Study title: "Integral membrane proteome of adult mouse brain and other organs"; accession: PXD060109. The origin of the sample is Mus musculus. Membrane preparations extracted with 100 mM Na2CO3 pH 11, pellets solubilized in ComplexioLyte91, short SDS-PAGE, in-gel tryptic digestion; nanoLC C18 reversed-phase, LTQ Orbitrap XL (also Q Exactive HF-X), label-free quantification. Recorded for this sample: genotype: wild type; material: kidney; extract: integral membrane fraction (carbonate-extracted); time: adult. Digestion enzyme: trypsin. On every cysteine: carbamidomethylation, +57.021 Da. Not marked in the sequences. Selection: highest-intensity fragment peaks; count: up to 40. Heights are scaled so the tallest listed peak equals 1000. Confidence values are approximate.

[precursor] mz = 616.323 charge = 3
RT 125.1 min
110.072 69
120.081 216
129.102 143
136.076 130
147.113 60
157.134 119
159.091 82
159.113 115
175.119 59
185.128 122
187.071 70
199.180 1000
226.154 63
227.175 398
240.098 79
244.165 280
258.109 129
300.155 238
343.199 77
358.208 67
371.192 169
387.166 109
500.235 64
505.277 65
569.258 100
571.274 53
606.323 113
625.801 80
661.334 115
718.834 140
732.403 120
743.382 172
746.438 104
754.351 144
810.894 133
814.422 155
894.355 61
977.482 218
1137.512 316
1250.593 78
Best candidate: LILADALCYAHTFNPK (0.99)
Mods: only the fixed ones; Formula: C85H131N21O23S; Calculated monoisotopic mass: 1845.9447 Da; Organism: Mus musculus; Precursor neutral mass: 1845.947 Da; Order not shown by the fragments: D5-A6
Ions assigned:
Imm-H: 110.072
Imm-F: 120.081
y1-H2O: 129.102
Imm-Y: 136.076
y1: 147.113
LA-CO internal: 157.134
LA internal: 185.128
AD internal: 187.071
a2: 199.180
y2-H2O: 226.154
b2: 227.175
y2: 244.165
ADA internal: 258.109
LAD internal: 300.155
y3: 358.208
LADA internal: 371.192
y4: 505.277
y9 2+: 569.258
y5: 606.323
y10 2+: 625.801
y12 2+: 718.834
y6: 743.382
y13 2+: 754.351
y14 2+: 810.894
y7: 814.422
y8: 977.482
y9: 1137.512
y10: 1250.593